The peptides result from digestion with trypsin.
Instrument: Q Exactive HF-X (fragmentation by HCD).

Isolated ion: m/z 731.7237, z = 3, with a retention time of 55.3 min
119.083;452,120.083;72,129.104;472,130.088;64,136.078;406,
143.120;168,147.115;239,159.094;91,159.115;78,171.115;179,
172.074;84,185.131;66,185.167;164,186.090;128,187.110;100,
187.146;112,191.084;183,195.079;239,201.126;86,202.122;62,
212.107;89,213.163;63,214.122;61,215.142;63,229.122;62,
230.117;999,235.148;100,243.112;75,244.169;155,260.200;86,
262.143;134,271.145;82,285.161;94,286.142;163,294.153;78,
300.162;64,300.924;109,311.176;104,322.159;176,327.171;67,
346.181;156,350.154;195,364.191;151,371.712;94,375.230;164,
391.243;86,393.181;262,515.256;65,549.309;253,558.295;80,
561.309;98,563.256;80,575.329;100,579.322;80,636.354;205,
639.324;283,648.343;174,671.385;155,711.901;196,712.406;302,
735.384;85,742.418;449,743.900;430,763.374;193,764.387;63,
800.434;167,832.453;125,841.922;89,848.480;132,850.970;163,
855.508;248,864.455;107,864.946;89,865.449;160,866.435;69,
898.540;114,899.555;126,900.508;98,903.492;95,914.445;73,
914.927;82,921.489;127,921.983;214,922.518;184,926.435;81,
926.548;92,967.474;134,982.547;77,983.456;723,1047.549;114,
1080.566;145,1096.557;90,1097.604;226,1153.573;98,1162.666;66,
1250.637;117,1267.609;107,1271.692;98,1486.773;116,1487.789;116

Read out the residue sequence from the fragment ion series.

Precursor record: m/z 731.7237 | charge 3+ | neutral mass 2192.149 Da.

y series, read from the C-terminus, starting from water plus a proton (19.018):
y1 147.115: +128.097 = K
y2 262.143: +115.028 = D
y3 375.230: +113.087 = L/I
y4 561.309: +186.079 = W
y5 648.343: +87.034 = S
y6 763.374: +115.031 = D
y7 926.435: +163.061 = Y
y8 983.456: +57.021 = G
y9 1096.557: +113.101 = L/I
y10 1153.573: +57.016 = G
y11 1267.609: +114.036 = N
What is left from the last y ion to MH+: 925.55 = a stretch that the mass alone does not identify

b series | from N-terminus | start H+ (1.007):
b 558.295: +557.288 = a stretch that the mass alone does not identify
b 671.385: +113.090 = L/I
b 742.418: +71.033 = A
b 855.508: +113.090 = L/I
b 926.548: +71.040 = A
b 1097.604: +171.056 = a gap that fits G + N (order open)

The steps fix <gap 557.288>LALANGLGYDSWLDK, where a mass stands for residues that they leave open. L stands for leucine or isoleucine, which have the same mass.

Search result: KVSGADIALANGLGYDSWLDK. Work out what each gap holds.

Gap 557.288 -> KVSGAD (557.281)
Whole peptide: calculated 2192.111 Da, measured 2192.149.

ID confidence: very strong
Peaks accounted for: {"129.104": "y1-H2O", "130.088": "y1-NH3", "136.078": "imm. Y", "147.115": "y1", "159.094": "imm. W", "243.112": "int. ANG", "262.143": "y2", "285.161": "int. NGL", "300.162": "int. ADI", "371.712": "b8++", "375.230": "y3", "549.309": "b12++", "558.295": "b6", "561.309": "y4", "648.343": "y5", "671.385": "b7", "742.418": "b8", "763.374": "y6", "855.508": "b9", "926.435": "y7", "926.548": "b10", "983.456": "y8", "1080.566": "b12-NH3", "1096.557": "y9", "1097.604": "b12", "1153.573": "y10", "1267.609": "y11"}